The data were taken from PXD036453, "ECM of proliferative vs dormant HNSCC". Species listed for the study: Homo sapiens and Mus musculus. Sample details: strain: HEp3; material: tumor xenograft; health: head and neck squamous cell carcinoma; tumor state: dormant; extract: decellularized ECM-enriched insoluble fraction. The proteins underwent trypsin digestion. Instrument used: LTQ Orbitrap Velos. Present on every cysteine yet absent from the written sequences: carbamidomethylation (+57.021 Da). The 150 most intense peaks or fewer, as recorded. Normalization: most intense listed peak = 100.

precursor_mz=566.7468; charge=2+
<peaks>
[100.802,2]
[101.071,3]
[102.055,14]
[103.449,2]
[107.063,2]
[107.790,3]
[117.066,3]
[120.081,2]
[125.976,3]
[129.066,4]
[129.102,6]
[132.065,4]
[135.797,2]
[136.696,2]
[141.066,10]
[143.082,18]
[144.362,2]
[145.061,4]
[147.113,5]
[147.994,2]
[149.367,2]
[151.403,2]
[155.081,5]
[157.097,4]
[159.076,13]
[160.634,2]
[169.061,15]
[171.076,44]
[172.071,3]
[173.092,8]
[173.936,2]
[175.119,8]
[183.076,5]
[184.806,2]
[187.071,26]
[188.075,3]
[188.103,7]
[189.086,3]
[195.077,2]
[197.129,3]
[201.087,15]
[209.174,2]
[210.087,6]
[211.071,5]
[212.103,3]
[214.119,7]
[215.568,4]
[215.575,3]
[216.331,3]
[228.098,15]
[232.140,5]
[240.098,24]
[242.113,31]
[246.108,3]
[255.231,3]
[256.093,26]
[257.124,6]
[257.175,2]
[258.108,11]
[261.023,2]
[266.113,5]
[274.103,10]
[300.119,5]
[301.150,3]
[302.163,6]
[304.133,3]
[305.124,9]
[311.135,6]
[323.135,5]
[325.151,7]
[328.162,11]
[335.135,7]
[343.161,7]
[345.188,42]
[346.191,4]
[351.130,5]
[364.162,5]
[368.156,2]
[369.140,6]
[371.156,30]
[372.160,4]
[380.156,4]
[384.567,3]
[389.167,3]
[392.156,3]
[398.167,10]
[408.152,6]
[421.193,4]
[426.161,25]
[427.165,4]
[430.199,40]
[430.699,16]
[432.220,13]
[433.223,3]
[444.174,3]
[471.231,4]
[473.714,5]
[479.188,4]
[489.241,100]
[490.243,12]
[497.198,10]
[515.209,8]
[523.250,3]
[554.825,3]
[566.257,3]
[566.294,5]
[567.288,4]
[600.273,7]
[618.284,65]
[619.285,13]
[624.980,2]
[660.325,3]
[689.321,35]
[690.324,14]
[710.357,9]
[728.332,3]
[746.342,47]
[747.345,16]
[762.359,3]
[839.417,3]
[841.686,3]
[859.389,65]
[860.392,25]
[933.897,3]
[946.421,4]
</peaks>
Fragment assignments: 175.119: y1 +R, 232.140: y2 +G, 345.188: y3 +P[Oxidation], 432.220: y4 +S, 489.241: y5 +G, 618.284: y6 +E, 689.321: y7 +A, 746.342: y8 +G, 859.389: y9 +P[Oxidation], 430.199: y9++, 946.421: y10 +S, 473.714: y10++, 187.071: b2 +EG, 274.103: b3 +S, 444.174: b5 +P[Oxidation]G, 515.209: b6 +A, 328.162: y3-NH3, 471.231: y5-H2O, 600.273: y6-H2O, 728.332: y8-H2O, 421.193: y9-H2O++, 169.061: b2-H2O, 256.093: b3-H2O, 369.140: b4-H2O, 426.161: b5-H2O, 497.198: b6-H2O, 102.055: a1, 159.076: a2, 246.108: a3, 101.071: internal GA-CO, 117.066: internal GS-CO, 129.066: internal GA, 143.082: internal P[Oxidation]G-CO, 145.061: internal GS, 171.076: internal P[Oxidation]G, 173.092: internal SP[Oxidation]-CO, 183.076: internal SP[Oxidation]-H2O, 201.087: internal SP[Oxidation], 240.098: internal GSP[Oxidation]-H2O, 242.113: internal P[Oxidation]GA, 258.108: internal GSP[Oxidation], 371.156: internal P[Oxidation]GAE, 188.075: b2 isotope, 346.191: y3 isotope, 372.160: internal P[Oxidation]GAE isotope, 427.165: b5-H2O isotope, 430.699: y9++ isotope, 433.223: y4 isotope, 490.243: y5 isotope, 619.285: y6 isotope, 690.324: y7 isotope, 747.345: y8 isotope, 860.392: y9 isotope
Rank 1: EGSP[Oxidation]GAEGSP[Oxidation]GR [favoured]
Observed mass: 1131.479 Da